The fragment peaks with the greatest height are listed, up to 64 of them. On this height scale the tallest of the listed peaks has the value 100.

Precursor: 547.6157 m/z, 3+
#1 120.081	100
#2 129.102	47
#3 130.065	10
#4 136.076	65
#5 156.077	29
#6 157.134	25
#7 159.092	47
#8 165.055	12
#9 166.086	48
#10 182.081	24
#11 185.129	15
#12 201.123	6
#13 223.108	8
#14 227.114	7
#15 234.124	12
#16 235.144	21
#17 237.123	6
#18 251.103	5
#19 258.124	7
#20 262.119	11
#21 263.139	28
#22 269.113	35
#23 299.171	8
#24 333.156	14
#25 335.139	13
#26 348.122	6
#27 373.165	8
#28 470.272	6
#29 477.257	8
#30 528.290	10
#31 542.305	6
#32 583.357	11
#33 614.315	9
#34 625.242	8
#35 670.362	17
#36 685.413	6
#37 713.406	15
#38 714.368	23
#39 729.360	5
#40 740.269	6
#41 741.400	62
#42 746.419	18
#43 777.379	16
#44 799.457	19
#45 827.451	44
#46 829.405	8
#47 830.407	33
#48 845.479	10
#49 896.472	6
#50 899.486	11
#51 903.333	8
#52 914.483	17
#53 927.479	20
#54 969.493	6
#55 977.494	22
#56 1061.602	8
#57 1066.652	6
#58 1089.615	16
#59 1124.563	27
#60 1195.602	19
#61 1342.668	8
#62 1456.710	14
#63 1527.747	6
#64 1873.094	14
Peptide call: LANFAFSIYHHLAH 99%
Mods: none | Chemical formula: C79H109N21O18 | Monoisotopic mass: 1639.8259 Da | Precursor error: -0.4 ppm | Intensity explained: 34% | Bond coverage: 11 of 13 | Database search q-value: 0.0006 | Species: Bos taurus | Order taken from the database: S7-I8, H11-L12
Peaks accounted for:
F immonium	120.08
Y immonium	136.08
y1	156.08
a2	157.13
b2	185.13
y2	227.11
b3	299.17
int(ANF)	333.16
y4	477.26
y5	614.32
y6	777.38
y8	977.49
y9	1124.56
y10	1195.60
y11	1342.67
y12	1456.71
y13	1527.75

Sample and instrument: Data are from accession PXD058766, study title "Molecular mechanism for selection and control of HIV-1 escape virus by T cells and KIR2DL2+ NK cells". Organisms in this study: Homo sapiens and Human immunodeficiency virus 1. Sample conditions: strain: CD4.221-C*12:02; material: B lymphoblastoid cells; treatment: HIV-1 NL4-3 PolV472A infection; genotype: virus Pol V472A mutant; time: 3 days post infection; extract: HLA class I peptides (W6/32 immunoprecipitation); fraction: even fraction pool. No protease was used to prepare these peptides. Data acquired on Q Exactive HF.